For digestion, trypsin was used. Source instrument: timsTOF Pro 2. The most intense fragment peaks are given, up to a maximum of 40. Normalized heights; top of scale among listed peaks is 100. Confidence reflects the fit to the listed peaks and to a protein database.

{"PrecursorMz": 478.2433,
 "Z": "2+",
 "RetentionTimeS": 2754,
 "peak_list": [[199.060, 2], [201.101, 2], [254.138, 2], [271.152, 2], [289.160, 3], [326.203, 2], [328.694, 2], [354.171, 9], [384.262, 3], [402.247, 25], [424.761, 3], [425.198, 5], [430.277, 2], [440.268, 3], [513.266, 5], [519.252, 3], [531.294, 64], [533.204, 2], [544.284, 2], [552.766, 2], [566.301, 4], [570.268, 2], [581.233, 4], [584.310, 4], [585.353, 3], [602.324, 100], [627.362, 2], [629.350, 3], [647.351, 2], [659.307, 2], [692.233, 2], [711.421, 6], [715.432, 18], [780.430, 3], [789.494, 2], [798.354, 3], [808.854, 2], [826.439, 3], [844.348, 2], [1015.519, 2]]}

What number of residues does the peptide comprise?
8 residues long.

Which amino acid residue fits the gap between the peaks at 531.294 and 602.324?
The spacing comes out at 71.030. That corresponds to alanine (A), residue mass 71.037.

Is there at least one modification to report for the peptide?
Yes. On the peptide: cyclisation to pyroglutamate on the N-terminus.

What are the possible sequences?
(-17.03)-QEIAEINR (near certain, 99%)

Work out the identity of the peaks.
y5 = 602.324, y4 = 531.294, y3 = 402.247, b3 = 354.171, b4 = 425.198, y5-H2O = 584.310, y2 = 289.160, y7-H2O = 826.439, y2-H2O = 271.152

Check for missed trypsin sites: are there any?
None present.